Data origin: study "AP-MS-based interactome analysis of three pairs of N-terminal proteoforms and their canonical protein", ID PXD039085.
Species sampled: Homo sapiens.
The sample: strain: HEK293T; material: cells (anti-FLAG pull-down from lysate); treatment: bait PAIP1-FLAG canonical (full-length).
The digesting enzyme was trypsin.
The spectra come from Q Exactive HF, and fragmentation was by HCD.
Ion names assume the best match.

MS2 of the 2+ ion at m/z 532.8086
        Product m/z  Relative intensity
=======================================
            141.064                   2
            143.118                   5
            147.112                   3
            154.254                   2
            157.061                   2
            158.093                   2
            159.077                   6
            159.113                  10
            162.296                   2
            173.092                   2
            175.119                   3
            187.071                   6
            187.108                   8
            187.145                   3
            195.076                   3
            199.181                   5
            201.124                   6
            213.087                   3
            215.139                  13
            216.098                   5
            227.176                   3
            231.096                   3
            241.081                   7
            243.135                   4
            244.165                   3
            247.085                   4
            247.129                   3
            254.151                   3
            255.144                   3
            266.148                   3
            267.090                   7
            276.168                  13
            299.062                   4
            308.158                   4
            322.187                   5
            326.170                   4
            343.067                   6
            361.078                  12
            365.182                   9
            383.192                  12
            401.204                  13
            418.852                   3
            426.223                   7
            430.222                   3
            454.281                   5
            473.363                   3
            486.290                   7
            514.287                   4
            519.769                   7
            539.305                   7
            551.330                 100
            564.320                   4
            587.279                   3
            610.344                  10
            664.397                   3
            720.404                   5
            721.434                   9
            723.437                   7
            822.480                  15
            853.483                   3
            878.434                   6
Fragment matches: 175.119 (y1), 276.168 (y2), 551.330 (y4), 401.204 (b4), 514.287 (b5), 158.093 (y1-NH3), 383.192 (b4-H2O), 187.108 (a2), 486.290 (a5)
Candidate peptides:
- VDSVLFKTR: 80%
Measured neutral mass: 1063.603 Da